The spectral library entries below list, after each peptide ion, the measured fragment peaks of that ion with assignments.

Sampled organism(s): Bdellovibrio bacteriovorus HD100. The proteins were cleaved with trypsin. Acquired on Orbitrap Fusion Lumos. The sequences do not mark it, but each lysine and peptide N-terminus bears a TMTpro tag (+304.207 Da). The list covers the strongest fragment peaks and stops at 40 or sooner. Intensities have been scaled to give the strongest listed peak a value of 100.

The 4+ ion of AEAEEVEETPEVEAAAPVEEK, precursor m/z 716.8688
    226.829;8
    227.102;12
    305.214;8 tag ion
    326.170;13 int PEV
    338.682;10
    376.251;13 b1
    388.288;14
    395.225;9
    451.318;20 y1
    453.266;16 y5 2+
    455.212;11 int PEVE
    461.305;10
    522.275;8
    548.299;28
    565.327;12
    576.330;10 b3
    580.362;15 y2
    635.383;8
    635.884;11
    667.381;9
    667.884;9
    676.358;100
    705.372;18 b4
    709.404;23 y3
    763.463;9
    789.442;35
    795.462;8
    820.477;10
    820.977;16
    834.414;45 b5
    837.456;31
    852.976;10
    901.454;21
    905.525;30 y5
    917.500;9
    933.482;15 b6
    942.538;16
    974.534;10
    1062.530;8 b7
    1292.612;8 b9
Certainty: 99%

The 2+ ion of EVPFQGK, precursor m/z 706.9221
    226.819;12
    230.170;9
    233.180;6
    305.214;9 tag ion
    373.186;4 int PFQ
    388.288;3
    406.262;7 a1
    433.254;3
    434.256;79 b1
    440.763;3 y5 2+
    451.319;12 y1
    505.330;18 a2
    508.340;30 y2
    533.324;63 b2
    619.370;7 y3-NH3
    636.399;16 y3
    648.346;3
    651.358;5
    697.918;3 precursor-H2O 2+
    698.410;4 precursor-NH3 2+
    719.383;8
    721.383;4
    723.392;10
    725.403;5
    777.445;10 b4
    783.467;7 y4
    863.493;3 y5-NH3
    880.519;100 y5
    905.504;13 b5
    962.525;3 b6
    979.587;13 y6
    1108.639;3
    1180.664;3
    1183.675;6
    1233.689;3
    1238.683;3
    1250.700;3
    1251.702;34
    1255.711;40
    1257.721;22
Certainty: 99%

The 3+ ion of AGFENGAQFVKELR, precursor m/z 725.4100
    175.118;8 y1
    226.819;24
    230.169;9
    288.201;15 y2
    305.213;5 tag ion
    348.256;3 a1
    376.250;10 b1
    388.285;3
    433.272;7 b2
    440.727;6
    451.318;4
    580.340;7 b3
    709.381;9 b4
    711.403;3
    719.740;4 precursor-NH3 3+
    720.068;6 precursor-NH3 3+ 13C
    733.926;4
    880.440;3 b6
    899.990;4 y13 2+
    900.488;10
    936.009;4
    944.020;5 b12 2+
    948.613;3 y5
    951.482;4 b7
    973.025;3
    973.534;7
    1001.541;15
    1007.545;9
    1009.048;8
    1009.550;13
    1010.051;44
    1010.551;100
    1223.753;4
    1465.841;4 y10
    1466.842;4 y10 13C
    1846.986;4
    1847.963;7
    1863.964;12
    1864.975;17
    1893.984;5
Certainty: 99%

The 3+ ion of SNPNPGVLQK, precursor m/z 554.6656
    155.081;18 int PG
    212.103;12 int NP
    226.154;11
    226.822;8
    254.149;21 int PGV
    281.187;8
    305.214;9 tag ion
    328.172;15
    336.685;39
    345.198;6
    350.682;11
    359.196;20
    367.233;5 int PGVL
    388.287;7
    392.246;13 b1
    407.722;7
    413.722;6
    427.719;37
    436.233;11
    451.319;67 y1
    463.256;13
    473.306;14 y6 2+
    478.294;5 a2
    505.287;5
    506.288;100 b2
    561.368;8 y2-H2O
    562.351;24 y2-NH3
    579.378;51 y2
    620.366;6
    672.363;9
    689.390;12 a4
    692.461;46 y3
    700.359;6 b4-NH3
    717.384;88 b4
    791.531;8 y4
    848.549;8 y5
    854.432;5 b6-NH3
    871.457;16 b6
    945.602;11 y6
    970.528;8 b7
Certainty: 99%